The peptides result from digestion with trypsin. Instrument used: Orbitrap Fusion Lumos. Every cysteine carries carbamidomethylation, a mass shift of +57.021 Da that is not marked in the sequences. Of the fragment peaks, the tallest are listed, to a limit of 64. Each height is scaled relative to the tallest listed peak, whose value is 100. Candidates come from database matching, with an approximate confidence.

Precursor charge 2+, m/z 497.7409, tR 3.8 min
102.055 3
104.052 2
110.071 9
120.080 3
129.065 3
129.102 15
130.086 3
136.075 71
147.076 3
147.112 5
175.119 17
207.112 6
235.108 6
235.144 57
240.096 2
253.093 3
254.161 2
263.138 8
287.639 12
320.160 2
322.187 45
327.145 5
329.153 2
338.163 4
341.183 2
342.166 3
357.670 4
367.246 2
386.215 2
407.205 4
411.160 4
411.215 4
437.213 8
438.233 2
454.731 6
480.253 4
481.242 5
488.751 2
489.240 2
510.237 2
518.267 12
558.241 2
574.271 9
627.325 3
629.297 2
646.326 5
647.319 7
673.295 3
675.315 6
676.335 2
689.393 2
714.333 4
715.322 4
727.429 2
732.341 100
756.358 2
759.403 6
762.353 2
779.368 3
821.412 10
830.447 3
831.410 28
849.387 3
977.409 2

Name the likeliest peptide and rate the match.
YVGTHDFR (prob. 99%)

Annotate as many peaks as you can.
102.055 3 none
104.052 2 none
110.071 9 immonium H
120.080 3 immonium F
129.065 3 none
129.102 15 none
130.086 3 none
136.075 71 immonium Y
147.076 3 none
147.112 5 none
175.119 17 y1
207.112 6 none
235.108 6 none
235.144 57 a2
240.096 2 none
253.093 3 int HD
254.161 2 none
263.138 8 b2
287.639 12 y4++
320.160 2 b3
322.187 45 y2
327.145 5 none
329.153 2 none
338.163 4 y5++
341.183 2 none
342.166 3 none
357.670 4 y6-H2O++
367.246 2 none
386.215 2 none
407.205 4 y7-H2O++
411.160 4 int GTHD
411.215 4 none
437.213 8 y3
438.233 2 none
454.731 6 none
480.253 4 none
481.242 5 none
488.751 2 none
489.240 2 none
510.237 2 none
518.267 12 none
558.241 2 none
574.271 9 y4
627.325 3 none
629.297 2 none
646.326 5 none
647.319 7 none
673.295 3 b6
675.315 6 y5
676.335 2 none
689.393 2 none
714.333 4 y6-H2O
715.322 4 none
727.429 2 none
732.341 100 y6
756.358 2 none
759.403 6 none
762.353 2 none
779.368 3 none
821.412 10 none
830.447 3 none
831.410 28 y7
849.387 3 none
977.409 2 none

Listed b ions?
b2, b3 and b6.

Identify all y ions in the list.
y1, y2, y3, y4, y5, y6 and y7.